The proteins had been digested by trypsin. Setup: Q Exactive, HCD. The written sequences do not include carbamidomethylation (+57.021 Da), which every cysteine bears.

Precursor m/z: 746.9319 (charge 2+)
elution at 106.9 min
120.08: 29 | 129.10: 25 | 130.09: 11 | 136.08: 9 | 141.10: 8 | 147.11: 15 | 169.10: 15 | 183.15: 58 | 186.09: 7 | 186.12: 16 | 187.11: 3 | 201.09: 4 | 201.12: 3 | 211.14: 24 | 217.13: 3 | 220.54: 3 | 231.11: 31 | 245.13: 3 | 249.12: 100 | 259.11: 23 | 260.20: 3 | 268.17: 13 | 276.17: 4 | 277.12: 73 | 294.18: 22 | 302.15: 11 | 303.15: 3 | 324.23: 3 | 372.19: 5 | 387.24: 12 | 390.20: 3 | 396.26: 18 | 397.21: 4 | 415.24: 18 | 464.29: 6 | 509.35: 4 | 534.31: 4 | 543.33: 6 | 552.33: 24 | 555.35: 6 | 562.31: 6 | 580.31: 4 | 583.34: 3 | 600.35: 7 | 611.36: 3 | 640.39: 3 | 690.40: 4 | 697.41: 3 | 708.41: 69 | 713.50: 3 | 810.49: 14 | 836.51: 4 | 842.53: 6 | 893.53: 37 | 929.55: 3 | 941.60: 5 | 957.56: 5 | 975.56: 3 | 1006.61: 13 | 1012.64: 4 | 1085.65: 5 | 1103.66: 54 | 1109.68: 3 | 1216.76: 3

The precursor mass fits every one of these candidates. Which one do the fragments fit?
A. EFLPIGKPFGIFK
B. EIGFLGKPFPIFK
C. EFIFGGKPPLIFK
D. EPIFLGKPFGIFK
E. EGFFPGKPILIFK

EFLPIGKPFGIFK, choice A. Ion matches (b and y): 14 for A, 3 for B, 9 for C, 9 for D and 4 for E.

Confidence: 99%
Annotated peaks: 120.08 (imm. F), 129.10 (y1-H2O+), 130.09 (y1-NH3+), 147.11 (y1+), 183.15 (internal LP-CO), 186.12 (internal GK), 211.14 (internal LP), 217.13 (internal PF-CO), 245.13 (internal PF), 249.12 (a2+), 259.11 (b2-H2O+), 268.17 (internal PIG), 276.17 (y2-H2O+), 277.12 (b2+), 294.18 (y2+), 302.15 (internal PFG), 324.23 (internal LPI), 372.19 (b3-H2O+), 390.20 (b3+), 396.26 (internal PIGK), 415.24 (internal PFGI), 464.29 (y4+), 552.33 (y10++), 562.31 (internal PFGIF), 600.35 (b11++), 611.36 (y5+), 640.39 (internal PIGKPF), 708.41 (y6+), 836.51 (y7+), 893.53 (y8+), 1006.61 (y9+), 1103.66 (y10+), 1216.76 (y11+)